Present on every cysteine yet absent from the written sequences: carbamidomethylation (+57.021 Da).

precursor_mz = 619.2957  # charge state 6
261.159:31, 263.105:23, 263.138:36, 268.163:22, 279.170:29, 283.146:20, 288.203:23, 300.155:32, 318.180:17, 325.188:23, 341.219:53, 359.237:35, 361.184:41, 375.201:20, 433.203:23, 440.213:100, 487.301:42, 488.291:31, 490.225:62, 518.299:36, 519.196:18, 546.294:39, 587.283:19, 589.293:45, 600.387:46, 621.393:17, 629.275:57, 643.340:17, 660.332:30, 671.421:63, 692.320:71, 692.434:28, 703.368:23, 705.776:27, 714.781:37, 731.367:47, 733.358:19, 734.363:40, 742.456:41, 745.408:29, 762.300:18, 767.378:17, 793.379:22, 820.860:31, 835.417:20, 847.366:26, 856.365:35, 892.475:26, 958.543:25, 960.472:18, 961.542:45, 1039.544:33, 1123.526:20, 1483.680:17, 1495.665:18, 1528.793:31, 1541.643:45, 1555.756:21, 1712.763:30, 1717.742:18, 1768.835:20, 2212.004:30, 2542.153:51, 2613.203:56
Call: LADDVDLEQVANETHGHVGADLAALCSEAALQAIR and a calcium ion in place of two protons (+37.947 Da), position not fixed by the fragments
Estimated confidence: low, 40%
Neutral mass: 3709.731 Da
Annotation: y2 288.203, y3 359.237, y4 487.301, y5 600.387, y6 671.421, y7 742.456, y9 958.543, y21^3 733.358, y24 2542.153, y25 2613.203, b3 300.155, b6 629.275, b34^2 1768.835, y12-17^2 643.340, b14-18 1495.665

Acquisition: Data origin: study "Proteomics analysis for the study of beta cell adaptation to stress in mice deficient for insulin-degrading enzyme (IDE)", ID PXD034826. Organism: Mus musculus. Experimental condition: strain: NOD; material: pancreatic islets. enzyme=trypsin. Mass spectrometer: timsTOF. These are deconvoluted peaks, so an ion of higher charge, the precursor included, can appear at its 1+ m/z.